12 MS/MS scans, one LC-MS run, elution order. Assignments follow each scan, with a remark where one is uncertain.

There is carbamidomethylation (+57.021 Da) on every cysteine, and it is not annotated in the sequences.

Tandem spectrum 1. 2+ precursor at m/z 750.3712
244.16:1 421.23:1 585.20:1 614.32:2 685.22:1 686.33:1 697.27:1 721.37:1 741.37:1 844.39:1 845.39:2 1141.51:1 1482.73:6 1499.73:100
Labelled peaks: 244.16 [y2 +PK]; 614.32 [y6]; 844.39 [y8 +DD]; 686.33 [y13^2]; 741.37 [precursor-H2O^2]; 1499.73 [precursor]
Best candidate: KETPSLDDAGNQPK 80%

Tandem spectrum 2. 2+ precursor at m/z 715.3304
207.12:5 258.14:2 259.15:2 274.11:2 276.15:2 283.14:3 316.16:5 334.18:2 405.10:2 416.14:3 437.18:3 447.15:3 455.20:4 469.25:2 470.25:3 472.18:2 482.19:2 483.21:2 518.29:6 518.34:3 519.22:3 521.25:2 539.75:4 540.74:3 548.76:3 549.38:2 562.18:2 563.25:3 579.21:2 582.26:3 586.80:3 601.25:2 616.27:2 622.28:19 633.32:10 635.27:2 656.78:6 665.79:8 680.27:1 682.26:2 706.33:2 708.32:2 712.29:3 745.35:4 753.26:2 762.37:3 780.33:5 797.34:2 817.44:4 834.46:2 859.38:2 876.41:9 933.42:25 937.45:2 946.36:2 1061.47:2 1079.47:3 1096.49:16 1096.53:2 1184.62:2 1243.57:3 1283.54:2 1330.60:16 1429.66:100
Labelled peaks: 518.29 [y4]; 633.32 [y5 +N(+0.98)]; 762.37 [y6 +E]; 876.41 [y7 +N]; 933.42 [y8 +G]; 1096.49 [y9 +Y]; 1243.57 [y10 +F]; 622.28 [y10^2]; 1330.60 [y11 +S]; 334.18 [b3 +VSF]; 797.34 [b7]; 1283.54 [b11]; 859.38 [y7-NH3]; 1079.47 [y9-NH3]; 539.75 [y9-H2O^2]; 656.78 [y11-H2O^2]; 316.16 [b3-H2O]; 780.33 [b7-NH3]; 706.33 [precursor-H2O^2]; 1429.66 [precursor]
Best candidate: VSFYGNEN(+0.98)NKEK 95%
Molecular formula: C62H92N16O23
From protein: Calcineurin-like phosphoesterase (SAMN05444388_102505, A0A1M5JGP1)

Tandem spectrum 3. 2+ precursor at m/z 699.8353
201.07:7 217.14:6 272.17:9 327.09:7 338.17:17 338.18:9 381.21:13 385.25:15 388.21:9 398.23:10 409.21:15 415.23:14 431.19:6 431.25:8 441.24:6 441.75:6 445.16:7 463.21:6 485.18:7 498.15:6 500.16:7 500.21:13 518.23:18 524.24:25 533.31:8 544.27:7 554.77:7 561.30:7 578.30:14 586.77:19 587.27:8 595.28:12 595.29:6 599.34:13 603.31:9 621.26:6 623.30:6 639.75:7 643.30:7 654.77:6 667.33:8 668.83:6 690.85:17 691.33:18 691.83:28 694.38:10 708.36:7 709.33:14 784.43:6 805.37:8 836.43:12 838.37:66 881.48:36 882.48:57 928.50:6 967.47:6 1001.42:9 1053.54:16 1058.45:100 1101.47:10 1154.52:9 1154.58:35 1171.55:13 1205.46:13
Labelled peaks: 524.24 [y4]; 595.28 [y5 +A]; 709.33 [y6 +N]; 838.37 [y7 +E]; 1001.42 [y8 +Y]; 1058.45 [y9 +G]; 1171.55 [y10 +L]; 643.30 [y11^2 +N]; 398.23 [b4]; 561.30 [b5 +Y]; 1154.52 [y10-NH3]; 381.21 [b4-NH3]; 544.27 [b5-NH3]; 533.31 [a5]; 691.33 [precursor-NH3^2]
Best candidate: LNLGYENAN(+0.98)SFR 90%
Molecular formula: C61H91N17O21

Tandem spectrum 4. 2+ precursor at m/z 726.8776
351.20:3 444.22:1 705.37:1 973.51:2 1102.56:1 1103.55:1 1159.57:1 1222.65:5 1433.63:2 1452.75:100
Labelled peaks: 351.20 [y3 +GFK]; 1222.65 [y11]; 444.22 [b4]; 973.51 [b9]; 1102.56 [b10 +E]; 1159.57 [b11 +G]; 1452.75 [precursor]; 1103.55 [b10 isotope]
Best candidate: TEGRPYGVIEGFK 90%
Molecular formula: C66H101N17O20
From protein: TonB-linked outer membrane protein, SusC/RagA family (SAMN05444388_10228, A0A1M5IBV6)
Cleavage: one end was not made by the enzyme

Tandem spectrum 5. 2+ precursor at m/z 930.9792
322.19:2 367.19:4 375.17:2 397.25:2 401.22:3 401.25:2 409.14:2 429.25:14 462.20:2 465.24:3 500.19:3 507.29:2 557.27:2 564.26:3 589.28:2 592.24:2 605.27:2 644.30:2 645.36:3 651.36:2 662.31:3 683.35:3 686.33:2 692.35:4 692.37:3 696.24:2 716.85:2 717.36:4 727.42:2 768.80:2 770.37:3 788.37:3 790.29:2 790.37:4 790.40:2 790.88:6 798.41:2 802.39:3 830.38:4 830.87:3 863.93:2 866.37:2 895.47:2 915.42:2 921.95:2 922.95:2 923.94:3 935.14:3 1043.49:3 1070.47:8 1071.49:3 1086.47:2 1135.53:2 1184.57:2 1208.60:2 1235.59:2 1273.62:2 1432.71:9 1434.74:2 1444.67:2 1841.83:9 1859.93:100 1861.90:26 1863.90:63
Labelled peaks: none made
Best candidate: no peptide assigned

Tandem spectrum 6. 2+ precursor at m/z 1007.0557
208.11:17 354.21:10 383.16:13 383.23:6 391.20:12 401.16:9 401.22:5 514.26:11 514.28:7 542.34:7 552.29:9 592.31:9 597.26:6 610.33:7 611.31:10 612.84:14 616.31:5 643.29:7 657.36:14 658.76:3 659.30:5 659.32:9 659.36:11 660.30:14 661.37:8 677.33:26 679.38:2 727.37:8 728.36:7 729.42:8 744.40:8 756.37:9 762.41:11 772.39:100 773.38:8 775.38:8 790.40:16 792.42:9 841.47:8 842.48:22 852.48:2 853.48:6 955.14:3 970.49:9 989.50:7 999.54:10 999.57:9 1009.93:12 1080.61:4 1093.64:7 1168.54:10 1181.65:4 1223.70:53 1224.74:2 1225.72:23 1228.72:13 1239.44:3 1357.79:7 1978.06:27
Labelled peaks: 542.34 [y5]; 657.36 [y6 +N(+0.98)]; 841.47 [y8 +AI]; 1223.70 [y12]; 391.20 [b3 +IYN]; 677.33 [b6 +QGT]; 790.40 [b7 +I]; 659.32 [b6-H2O]; 660.30 [b6-NH3]; 772.39 [b7-H2O]; 773.38 [b7-NH3]; 970.49 [b9-H2O]; 762.41 [a7]
Best candidate: IYNQGTIPTAIAIN(+0.98)AVQPK 70%

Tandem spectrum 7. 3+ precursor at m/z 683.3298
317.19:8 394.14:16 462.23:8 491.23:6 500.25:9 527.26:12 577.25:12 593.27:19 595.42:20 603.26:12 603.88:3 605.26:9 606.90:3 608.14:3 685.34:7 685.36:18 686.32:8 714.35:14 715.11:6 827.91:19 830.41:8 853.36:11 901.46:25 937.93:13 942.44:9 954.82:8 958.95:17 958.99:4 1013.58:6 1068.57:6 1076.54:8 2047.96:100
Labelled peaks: 317.19 [y3 +AAR]; 1068.57 [y9]; 714.35 [y12^2 +TEE]; 827.91 [y14^2 +NL]; 901.46 [y15^2 +F]; 958.95 [y16^2 +D]; 394.14 [b3 +MDF]; 603.26 [b5-H2O]; 2047.96 [precursor]
Best candidate: MDFNLTEEHLMIQQ(+0.98)AAR 40%; else MDFNLTEEHLMIQ(+0.98)QAAR 30%
These differ only in where the modification sits.

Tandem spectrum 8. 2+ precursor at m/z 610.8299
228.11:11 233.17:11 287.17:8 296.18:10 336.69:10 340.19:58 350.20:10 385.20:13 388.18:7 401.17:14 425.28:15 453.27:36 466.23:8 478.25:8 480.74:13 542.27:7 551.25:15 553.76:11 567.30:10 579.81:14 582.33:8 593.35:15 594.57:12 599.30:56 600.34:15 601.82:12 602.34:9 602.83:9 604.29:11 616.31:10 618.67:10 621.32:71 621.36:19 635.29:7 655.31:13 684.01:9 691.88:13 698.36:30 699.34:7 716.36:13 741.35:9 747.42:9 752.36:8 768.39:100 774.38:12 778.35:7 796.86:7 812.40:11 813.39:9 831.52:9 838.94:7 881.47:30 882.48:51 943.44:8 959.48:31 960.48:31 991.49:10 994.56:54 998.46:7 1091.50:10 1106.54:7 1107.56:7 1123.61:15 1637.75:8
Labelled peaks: 621.32 [y6]; 768.39 [y7 +F]; 881.47 [y8 +L]; 994.56 [y9 +L]; 1123.61 [y10 +E]; 340.19 [b3 +PEL]; 453.27 [b4 +L]; 600.34 [b5 +F]; 287.17 [y3-H2O]; 582.33 [b5-H2O]; 425.28 [a4]; 601.82 [precursor-H2O^2]
Best candidate: PELLFSTQGTK 99%
Molecular formula: C55H89N13O18
From protein: Outer membrane protein beta-barrel domain-containing protein (Fjoh_0125, A5FNR0)
Cleavage: one end was not made by the enzyme

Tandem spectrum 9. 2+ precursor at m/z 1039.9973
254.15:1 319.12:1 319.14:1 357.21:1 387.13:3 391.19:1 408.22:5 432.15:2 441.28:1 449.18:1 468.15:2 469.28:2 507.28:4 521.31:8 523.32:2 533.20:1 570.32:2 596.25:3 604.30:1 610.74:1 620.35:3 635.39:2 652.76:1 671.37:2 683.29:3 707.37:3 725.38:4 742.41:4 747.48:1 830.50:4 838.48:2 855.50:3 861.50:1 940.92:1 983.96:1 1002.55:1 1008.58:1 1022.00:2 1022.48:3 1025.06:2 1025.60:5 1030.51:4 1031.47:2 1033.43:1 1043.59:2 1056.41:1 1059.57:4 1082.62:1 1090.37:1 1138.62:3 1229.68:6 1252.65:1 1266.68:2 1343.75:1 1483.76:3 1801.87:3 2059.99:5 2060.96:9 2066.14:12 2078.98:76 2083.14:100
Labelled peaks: 408.22 [y3 +NFK]; 521.31 [y4 +L]; 747.48 [y6 +LL]; 861.50 [y7 +N]; 1138.62 [y9 +NY]; 1483.76 [y12 +SEQ(+0.98)]; 1801.87 [y15 +GNF]; 449.18 [b4]; 596.25 [b5 +F]; 683.29 [b6 +S]; 391.19 [y3-NH3]; 432.15 [b4-NH3]; 1031.47 [precursor-NH3^2]; 2078.98 [precursor]
Best candidate: YNGNFSEQ(+0.98)NYNLLLNFK 40%; else YNGNFSEQNYNLLLNFK at M+1 25%
Deamidation and a 13C precursor both add about 1 Da.

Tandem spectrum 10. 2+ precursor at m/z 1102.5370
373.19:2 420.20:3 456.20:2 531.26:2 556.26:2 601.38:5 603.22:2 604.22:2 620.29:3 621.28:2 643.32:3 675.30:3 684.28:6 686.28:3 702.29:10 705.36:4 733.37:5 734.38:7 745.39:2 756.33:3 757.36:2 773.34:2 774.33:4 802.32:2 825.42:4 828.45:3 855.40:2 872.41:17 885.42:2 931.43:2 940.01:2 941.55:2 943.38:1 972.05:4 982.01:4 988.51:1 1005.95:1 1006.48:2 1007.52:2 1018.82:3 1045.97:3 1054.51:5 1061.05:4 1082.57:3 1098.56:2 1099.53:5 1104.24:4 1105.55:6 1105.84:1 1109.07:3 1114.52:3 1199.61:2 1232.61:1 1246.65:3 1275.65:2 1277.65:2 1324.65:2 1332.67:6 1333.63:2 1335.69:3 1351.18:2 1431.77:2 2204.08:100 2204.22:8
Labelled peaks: 620.29 [y6]; 733.37 [y7 +I]; 1006.48 [y9 +CL]; 1105.55 [y10 +V]; 1275.65 [y12 +AV]; 1332.67 [y13 +G]; 1431.77 [y14 +V]; 603.22 [b6]; 702.29 [b7 +V]; 773.34 [b8 +A]; 872.41 [b9 +V]; 1099.53 [b12 +GAV]; 828.45 [y8-H2O]; 684.28 [b7-H2O]; 2204.08 [precursor]
Best candidate: AEEGDTVAVGAVVCLIDTDAAK 90%
Molecular formula: C92H154N24O36S

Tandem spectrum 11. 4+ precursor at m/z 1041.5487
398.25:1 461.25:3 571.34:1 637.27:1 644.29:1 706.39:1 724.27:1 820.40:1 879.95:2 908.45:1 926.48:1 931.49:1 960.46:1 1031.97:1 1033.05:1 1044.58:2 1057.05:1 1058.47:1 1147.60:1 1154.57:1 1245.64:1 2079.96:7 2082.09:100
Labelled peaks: 2082.09 [b18]; 1033.05 [b18-NH3^2]
Best candidate: ELFSGLERPAIIYHDNIIYFFEDTILYTYHLKTK 30%

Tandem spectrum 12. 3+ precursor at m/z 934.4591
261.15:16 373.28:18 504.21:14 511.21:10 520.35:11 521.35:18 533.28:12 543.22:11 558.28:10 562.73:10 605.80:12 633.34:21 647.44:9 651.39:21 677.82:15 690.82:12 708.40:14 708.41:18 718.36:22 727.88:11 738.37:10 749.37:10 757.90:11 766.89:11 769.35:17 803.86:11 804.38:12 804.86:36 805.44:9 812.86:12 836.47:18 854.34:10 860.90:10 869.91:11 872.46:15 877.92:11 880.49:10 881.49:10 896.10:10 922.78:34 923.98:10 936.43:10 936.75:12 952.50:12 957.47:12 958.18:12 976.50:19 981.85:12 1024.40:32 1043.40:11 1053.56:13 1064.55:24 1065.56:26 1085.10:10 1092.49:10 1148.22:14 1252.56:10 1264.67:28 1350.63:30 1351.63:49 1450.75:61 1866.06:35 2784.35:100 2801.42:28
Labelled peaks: 373.28 [y3 +ILK]; 520.35 [y4 +F]; 651.39 [y5 +M]; 708.41 [y6 +G]; 836.47 [y7 +Q]; 1064.55 [y9 +NN]; 1264.67 [y11 +SI]; 1450.75 [y12 +W]; 880.49 [y15^2 +PIV]; 923.98 [y16^2 +S]; 1252.56 [b12]; 1351.63 [b13 +V]; 766.89 [y13-NH3^2]; 1024.40 [b10-H2O]; 1065.56 [y9 isotope]
Best candidate: TSPSCTSFSSPIVWSINNQGMFILK 90%
Molecular formula: C125H193N31O38S2
From protein: Lipocalin-like domain-containing protein (SAMN05444388_103242, A0A1M5KWN4)
Cleavage: one end was not made by the enzyme

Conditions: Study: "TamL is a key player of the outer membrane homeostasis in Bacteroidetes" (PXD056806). Material from Flavobacterium johnsoniae was analysed. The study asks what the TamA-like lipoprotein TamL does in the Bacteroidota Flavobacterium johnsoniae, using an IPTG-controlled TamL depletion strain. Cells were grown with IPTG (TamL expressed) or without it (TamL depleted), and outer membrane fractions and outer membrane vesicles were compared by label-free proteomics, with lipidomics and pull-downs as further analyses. The sample: medium: CYE medium. The peptides result from digestion with trypsin. Mass spectrometer used: timsTOF Pro.